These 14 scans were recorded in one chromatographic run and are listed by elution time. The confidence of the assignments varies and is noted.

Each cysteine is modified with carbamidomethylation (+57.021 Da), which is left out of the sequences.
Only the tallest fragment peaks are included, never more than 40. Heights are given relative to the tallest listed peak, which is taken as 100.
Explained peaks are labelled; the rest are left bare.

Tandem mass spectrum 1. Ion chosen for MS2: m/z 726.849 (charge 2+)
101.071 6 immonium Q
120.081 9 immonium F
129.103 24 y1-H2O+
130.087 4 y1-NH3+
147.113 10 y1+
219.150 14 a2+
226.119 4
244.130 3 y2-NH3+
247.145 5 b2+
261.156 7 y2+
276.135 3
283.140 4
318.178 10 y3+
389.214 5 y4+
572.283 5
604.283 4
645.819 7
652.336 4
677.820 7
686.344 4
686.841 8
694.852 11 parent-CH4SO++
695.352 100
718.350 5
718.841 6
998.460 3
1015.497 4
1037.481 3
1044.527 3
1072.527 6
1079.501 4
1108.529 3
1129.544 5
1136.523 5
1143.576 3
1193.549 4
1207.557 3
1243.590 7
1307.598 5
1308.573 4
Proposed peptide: VFQGEREM(ox)AAGNK (0.90)
PTMs: oxidation on M8

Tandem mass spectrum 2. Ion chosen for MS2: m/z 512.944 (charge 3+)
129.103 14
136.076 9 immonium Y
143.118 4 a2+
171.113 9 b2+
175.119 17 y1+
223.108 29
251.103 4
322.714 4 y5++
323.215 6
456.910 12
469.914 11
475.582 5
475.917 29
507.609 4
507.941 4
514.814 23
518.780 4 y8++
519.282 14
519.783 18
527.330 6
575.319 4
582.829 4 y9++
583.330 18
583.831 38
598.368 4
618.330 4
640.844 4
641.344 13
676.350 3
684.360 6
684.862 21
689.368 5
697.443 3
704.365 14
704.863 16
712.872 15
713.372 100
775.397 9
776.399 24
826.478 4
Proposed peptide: IGSDKYNDRLSLR (0.90)
PTMs: none

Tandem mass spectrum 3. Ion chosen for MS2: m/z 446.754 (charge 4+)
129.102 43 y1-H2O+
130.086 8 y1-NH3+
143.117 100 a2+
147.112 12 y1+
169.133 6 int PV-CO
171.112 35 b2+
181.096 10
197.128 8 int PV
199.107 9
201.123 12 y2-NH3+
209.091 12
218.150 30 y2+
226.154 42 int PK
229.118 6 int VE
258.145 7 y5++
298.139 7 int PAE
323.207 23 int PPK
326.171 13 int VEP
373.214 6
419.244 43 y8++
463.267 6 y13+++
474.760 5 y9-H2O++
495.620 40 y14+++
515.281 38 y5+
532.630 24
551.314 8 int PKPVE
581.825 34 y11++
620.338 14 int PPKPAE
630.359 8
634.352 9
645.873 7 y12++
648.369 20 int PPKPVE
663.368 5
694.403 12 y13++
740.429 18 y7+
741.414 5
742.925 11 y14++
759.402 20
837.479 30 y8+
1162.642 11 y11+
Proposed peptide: AVEPPKPVEPPKPAEAK (0.99)
PTMs: none; Protein match: Translation initiation factor IF-2 (infB, A0A0J5XBC1)

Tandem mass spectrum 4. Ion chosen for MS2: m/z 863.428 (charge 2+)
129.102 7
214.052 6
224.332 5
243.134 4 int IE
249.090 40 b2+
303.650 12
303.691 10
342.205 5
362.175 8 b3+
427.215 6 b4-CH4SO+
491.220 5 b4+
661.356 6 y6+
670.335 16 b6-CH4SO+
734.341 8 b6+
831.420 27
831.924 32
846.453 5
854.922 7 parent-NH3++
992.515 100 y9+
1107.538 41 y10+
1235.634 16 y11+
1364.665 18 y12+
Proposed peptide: TM(ox)IEKDPAYSQVTAR (0.90)
PTMs: oxidation on M2

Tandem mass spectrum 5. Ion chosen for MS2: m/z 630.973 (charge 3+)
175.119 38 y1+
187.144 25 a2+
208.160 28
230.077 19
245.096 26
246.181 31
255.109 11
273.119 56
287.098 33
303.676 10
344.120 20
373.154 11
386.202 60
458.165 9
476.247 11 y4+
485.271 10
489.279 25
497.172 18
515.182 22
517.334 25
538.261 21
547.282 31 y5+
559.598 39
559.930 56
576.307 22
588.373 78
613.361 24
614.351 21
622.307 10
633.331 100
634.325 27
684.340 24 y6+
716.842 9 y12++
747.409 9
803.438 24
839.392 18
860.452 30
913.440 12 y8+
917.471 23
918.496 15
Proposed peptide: LTPM(ox)QYEVTQHAATER (0.90)
PTMs: oxidation on M4

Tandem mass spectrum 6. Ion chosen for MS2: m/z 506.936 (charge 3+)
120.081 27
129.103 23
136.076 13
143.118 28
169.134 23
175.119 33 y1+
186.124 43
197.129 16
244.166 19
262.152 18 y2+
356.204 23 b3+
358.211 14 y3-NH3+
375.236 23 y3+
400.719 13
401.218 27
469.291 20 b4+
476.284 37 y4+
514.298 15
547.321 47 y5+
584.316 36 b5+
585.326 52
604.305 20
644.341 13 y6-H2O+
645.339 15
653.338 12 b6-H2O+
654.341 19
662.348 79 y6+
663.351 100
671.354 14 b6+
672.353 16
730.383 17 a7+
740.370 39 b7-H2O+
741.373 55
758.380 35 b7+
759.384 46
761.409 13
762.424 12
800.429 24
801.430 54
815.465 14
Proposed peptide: RQAIDSSVDATLSR (0.99)
PTMs: none

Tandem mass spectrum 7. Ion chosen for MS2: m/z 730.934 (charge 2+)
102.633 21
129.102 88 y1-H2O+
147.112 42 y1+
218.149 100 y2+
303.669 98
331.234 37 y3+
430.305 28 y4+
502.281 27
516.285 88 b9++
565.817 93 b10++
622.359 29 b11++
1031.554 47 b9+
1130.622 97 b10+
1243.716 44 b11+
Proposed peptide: KRVQAYEGVVIAK (0.90)
PTMs: none; Protein match: Large ribosomal subunit protein bL19 (rplS, A0A104HHL0)

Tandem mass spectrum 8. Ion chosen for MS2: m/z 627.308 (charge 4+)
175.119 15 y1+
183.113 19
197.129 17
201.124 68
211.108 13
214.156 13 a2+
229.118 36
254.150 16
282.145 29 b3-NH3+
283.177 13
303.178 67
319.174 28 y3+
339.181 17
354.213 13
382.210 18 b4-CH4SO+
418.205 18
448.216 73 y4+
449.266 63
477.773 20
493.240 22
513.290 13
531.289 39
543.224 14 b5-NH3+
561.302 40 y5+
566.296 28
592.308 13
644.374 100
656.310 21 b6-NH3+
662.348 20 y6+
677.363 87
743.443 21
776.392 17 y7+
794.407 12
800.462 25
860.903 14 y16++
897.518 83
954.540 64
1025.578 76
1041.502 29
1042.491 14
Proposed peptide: QLGM(ox)NIISAKDHGDSFNTLESGR (0.90)
PTMs: oxidation on M4

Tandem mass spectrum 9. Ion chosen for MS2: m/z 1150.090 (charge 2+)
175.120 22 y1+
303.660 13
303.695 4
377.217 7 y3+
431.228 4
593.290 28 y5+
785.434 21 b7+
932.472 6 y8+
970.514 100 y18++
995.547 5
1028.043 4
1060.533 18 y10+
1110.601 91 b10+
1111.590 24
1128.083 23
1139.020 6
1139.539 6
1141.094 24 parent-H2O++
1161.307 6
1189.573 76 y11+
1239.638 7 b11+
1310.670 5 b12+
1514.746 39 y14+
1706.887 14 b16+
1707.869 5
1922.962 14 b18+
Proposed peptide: IMDVLGRPIDEAGPIESETTR (0.90)
PTMs: none; Protein match: ATP synthase subunit beta (atpD, A0AAQ0JHG7)

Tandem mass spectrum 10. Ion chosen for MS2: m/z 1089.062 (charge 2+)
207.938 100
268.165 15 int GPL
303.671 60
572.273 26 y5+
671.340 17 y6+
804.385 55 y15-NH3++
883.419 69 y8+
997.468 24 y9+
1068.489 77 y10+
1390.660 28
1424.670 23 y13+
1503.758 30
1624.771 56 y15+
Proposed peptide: ATGPLLSIDQIANPDVSSNHK (0.90)
PTMs: none; Protein match: Uncharacterized protein (C5615_17885, A0A2S8IQJ2)

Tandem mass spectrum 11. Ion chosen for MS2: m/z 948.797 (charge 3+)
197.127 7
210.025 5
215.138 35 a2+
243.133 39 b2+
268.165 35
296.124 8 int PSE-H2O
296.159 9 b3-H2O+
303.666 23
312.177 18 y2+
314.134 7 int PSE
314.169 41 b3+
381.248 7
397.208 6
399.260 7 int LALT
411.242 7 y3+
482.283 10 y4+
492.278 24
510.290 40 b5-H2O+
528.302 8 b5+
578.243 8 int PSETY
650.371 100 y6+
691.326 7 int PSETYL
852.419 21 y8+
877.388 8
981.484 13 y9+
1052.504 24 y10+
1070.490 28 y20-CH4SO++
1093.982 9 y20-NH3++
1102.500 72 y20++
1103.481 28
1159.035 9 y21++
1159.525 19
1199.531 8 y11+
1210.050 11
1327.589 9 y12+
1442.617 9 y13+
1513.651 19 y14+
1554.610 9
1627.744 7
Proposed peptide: ELALTLPSETYLADQM(ox)AESDPAAVHR (0.99)
PTMs: oxidation on M16

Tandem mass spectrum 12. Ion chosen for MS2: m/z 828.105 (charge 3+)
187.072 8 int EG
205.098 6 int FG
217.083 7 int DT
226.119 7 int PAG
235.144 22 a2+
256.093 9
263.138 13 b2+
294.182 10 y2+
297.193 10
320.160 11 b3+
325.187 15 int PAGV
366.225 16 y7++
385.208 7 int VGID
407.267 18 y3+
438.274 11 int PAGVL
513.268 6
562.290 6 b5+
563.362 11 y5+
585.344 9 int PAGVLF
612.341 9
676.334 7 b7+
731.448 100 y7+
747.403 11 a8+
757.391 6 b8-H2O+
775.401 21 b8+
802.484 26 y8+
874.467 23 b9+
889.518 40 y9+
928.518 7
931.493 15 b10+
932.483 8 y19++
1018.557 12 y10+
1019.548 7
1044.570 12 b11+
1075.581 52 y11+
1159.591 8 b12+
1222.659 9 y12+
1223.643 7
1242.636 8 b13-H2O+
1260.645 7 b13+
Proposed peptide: YVGLEGGVVGIDTFGESAPAGVLFK (0.99)
PTMs: none

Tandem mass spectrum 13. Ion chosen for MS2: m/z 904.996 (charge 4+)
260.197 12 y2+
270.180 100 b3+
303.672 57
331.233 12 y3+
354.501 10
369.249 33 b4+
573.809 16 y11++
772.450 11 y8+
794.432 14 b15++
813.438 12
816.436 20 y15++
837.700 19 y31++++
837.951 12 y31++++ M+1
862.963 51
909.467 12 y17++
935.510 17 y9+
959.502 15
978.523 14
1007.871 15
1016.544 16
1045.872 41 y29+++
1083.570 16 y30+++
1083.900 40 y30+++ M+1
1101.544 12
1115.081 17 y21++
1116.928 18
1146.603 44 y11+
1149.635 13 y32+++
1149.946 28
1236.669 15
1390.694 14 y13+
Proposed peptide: AVVVLDAQDKVIHAQLVGEIKDEPNYDAALAALK (0.90)
PTMs: none; Protein match: Thiol peroxidase (tpx, A0A108EYB4)

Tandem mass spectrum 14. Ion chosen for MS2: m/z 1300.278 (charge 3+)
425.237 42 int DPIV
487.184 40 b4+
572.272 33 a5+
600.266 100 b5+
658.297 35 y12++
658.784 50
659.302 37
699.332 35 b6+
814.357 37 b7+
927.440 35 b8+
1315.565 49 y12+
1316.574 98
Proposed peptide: (pyro)-QYDPIVDLVQGVTADNYFGSVFATPGDVDNNDNSLR (0.60)

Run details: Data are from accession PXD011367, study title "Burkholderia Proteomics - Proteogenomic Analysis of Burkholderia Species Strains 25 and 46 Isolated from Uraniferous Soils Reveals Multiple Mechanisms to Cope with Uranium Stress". The specimen is from Burkholderia sp. H5.7(2011). Sample conditions: strain: SRS-46; genome: SAMN08567954; material: cells; treatment: untreated (no uranium); dose: 0 µM uranium; time: 1 day; medium: 4 M medium with 0.04% yeast extract. The digesting enzyme was trypsin. Recorded on Q Exactive.